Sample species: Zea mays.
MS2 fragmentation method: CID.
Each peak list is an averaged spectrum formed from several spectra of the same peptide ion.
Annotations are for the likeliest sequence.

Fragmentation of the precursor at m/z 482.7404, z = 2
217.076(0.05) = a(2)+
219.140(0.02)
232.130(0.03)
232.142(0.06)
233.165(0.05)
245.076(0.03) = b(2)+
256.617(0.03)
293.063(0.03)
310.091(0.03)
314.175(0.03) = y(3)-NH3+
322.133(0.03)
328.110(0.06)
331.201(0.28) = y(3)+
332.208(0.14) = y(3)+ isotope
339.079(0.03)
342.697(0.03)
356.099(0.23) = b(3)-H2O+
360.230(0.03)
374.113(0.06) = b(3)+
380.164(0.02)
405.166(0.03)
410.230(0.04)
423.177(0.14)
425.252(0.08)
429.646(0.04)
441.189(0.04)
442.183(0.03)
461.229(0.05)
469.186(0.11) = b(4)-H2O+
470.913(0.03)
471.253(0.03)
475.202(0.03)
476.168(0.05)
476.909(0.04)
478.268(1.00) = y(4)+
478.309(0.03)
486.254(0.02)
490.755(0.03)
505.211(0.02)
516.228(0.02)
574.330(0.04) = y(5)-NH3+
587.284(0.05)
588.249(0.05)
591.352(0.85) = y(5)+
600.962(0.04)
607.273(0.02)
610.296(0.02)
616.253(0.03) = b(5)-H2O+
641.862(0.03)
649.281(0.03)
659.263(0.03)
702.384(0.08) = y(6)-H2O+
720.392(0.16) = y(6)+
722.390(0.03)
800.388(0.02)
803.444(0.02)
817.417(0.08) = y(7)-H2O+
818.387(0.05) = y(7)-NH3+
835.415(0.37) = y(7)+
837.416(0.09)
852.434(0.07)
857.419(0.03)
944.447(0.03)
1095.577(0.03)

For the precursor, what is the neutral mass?
First m/z − 1.00728, then × 2: 963.466 Da.

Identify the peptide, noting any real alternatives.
{"EN[Deamidated]ELFVGR": 0.99}

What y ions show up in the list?
y3, y4, y5, y6 and y7.

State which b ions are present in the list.
b2 and b3.

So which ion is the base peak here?
The ion y(4)+ accounts for m/z 478.268: the last 4 residues (FVGR), charge 1+.